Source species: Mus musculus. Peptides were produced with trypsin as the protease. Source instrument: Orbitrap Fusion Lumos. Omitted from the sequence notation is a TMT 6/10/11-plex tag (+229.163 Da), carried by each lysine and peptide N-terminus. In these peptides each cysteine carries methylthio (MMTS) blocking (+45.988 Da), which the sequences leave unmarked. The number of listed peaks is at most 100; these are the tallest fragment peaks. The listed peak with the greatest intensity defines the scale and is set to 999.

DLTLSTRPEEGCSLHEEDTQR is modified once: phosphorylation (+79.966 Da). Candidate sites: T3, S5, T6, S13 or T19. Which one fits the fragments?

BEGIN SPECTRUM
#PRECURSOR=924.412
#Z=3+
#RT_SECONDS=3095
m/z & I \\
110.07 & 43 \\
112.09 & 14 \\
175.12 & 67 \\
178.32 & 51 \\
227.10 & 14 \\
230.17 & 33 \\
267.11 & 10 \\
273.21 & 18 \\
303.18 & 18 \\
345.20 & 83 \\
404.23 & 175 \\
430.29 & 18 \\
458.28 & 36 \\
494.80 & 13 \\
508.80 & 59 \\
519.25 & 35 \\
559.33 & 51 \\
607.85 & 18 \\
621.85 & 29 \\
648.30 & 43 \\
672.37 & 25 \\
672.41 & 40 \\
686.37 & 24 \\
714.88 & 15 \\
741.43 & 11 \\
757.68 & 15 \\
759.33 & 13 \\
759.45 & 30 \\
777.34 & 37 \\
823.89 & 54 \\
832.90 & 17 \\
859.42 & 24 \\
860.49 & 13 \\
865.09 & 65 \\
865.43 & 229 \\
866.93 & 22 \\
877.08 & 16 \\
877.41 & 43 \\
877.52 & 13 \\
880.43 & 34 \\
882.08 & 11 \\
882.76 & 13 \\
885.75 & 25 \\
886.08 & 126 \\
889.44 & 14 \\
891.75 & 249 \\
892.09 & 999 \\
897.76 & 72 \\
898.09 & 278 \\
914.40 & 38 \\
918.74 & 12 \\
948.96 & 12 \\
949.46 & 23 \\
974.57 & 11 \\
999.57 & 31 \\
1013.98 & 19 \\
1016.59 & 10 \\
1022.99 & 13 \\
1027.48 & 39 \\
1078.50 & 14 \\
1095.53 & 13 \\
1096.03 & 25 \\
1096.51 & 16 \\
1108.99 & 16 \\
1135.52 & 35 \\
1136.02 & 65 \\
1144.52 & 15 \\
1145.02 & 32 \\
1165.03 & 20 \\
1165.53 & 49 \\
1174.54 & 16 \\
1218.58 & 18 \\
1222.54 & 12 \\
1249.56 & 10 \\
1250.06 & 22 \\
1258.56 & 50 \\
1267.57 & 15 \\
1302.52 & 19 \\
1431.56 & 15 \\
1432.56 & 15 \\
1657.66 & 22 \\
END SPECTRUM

When tested against y3 at 404.23, y5 at 648.30 and y8 at 1027.48, the placement at S13 holds and the placement at T19 does not. The ions b7²⁺ at 508.80, b9²⁺ at 621.85 and b10²⁺ at 686.37 fit S13 and not T6. Checked against b7²⁺ at 508.80, b9²⁺ at 621.85 and b5 at 759.45: S13 fits, no fit for S5. The modification is assigned to S13: DLTLSTRPEEGCS[+79.9663]LHEEDTQR.

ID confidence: very high
Interpreted peaks: 175.12 [y1], 303.18 [y2], 404.23 [y3], 519.25 [y4], 648.30 [y5], 777.34 [y6], 914.40 [y7], 1027.48 [y8], 345.20 [b1], 458.28 [b2], 559.33 [b3], 672.41 [b4], 759.45 [b5], 860.49 [b6], 1016.59 [b7], 508.80 [b7²⁺], 621.85 [b9²⁺], 686.37 [b10²⁺], 714.88 [b11²⁺], 759.33 [y6-H2O], 1096.51 [y9-H3PO4], 1302.52 [y11-H3PO4], 1431.56 [y12-H3PO4], 1657.66 [y14-H3PO4], 1165.03 [y20-H3PO4²⁺], 741.43 [b5-H2O], 999.57 [b7-NH3], 823.89 [b13-H3PO4²⁺], 880.43 [b14-H3PO4²⁺], 948.96 [b15-H3PO4²⁺], 1135.52 [b18-H3PO4²⁺], 1250.06 [b20-H3PO4²⁺], 430.29 [a2], 891.75 [p-H3PO4³⁺], 918.74 [p-NH3³⁺], 110.07 [immonium H], 112.09 [immonium R-NH3], 230.17 [cleaved tag], 949.46 [b15-H3PO4²⁺ M+1], 1136.02 [b18-H3PO4²⁺ M+1], 1165.53 [y20-H3PO4²⁺ M+1], 1432.56 [y12-H3PO4 M+1]